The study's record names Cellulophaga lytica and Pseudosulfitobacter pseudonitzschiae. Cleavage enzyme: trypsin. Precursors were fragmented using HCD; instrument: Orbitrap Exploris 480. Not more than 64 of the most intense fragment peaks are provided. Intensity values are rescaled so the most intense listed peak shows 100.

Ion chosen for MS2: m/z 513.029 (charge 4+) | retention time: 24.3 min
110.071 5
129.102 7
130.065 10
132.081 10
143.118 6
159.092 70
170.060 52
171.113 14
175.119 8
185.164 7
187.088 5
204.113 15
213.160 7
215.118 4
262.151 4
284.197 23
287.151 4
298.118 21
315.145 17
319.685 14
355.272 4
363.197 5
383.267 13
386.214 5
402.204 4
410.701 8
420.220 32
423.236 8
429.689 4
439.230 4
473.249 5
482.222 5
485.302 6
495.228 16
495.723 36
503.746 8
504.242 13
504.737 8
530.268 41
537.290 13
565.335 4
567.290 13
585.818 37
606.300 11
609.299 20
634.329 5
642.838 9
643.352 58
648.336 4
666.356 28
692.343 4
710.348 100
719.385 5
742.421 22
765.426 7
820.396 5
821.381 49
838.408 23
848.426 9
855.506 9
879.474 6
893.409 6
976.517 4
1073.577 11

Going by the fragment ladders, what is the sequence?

The precursor sits at m/z 513.029 with charge 4+, so the neutral mass is 2048.087 Da.

Starting from water plus a proton (19.018), the y series reads from the C-terminus:
y1 175.119: +156.101 = R
y2 262.151: +87.032 = S
y3 363.197: +101.046 = T
y4 420.220: +57.023 = G
y5 606.300: +186.080 = W
y6 719.385: +113.085 = L/I
y7 848.426: +129.041 = E
From the last y ion to the intact peptide (MH+): 1200.67 = a gap, not read here

b ions read from the N-terminal end; the starting point is a proton (1.007):
b? 439.230: +438.223 = a gap, not read here
b? 567.290: +128.060 = Q
b? 666.356: +99.066 = V
b? 765.426: +99.070 = V
b? 879.474: +114.048 = N
b? 976.517: +97.043 = P
b? 1073.577: +97.060 = P

Between the cleavages of b 1073.577 and y 848.426, by the precursor mass: 128.10 = K

These singly charged ions give only part of the sequence: <438.223>QVVNPPKELWGTSR. Leu and Ile weigh the same, so both are written L.

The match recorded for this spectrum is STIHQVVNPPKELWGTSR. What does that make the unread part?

Gap 438.223 -> STIH (438.223)
Whole peptide: calculated 2048.080 Da, measured 2048.087.

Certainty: almost certain, 99%
Fragment matches:
* 159.09 = W immonium
* 585.82 = y10²⁺
* 420.22 = y4
* 666.36 = b6
* 567.29 = b5
* 537.29 = b10²⁺
* 1073.58 = b10
* 606.30 = y5
* 642.84 = y11²⁺
* 848.43 = y7
* 175.12 = y1
* 765.43 = b7
* 879.47 = b8
* 634.33 = y11-NH3²⁺
* 363.20 = y3
* 719.39 = y6
* 110.07 = H immonium
* 976.52 = b9
* 262.15 = y2
* 439.23 = b4
* 565.34 = internal PPKEL
Probable second peptide in the scan: AVLVIGSPGGR [z=2] - b2 171.11, b3 284.20, b4 383.27, y4 386.21, y5 473.25, y6 530.27, y7 643.35, y8 742.42, y9 855.51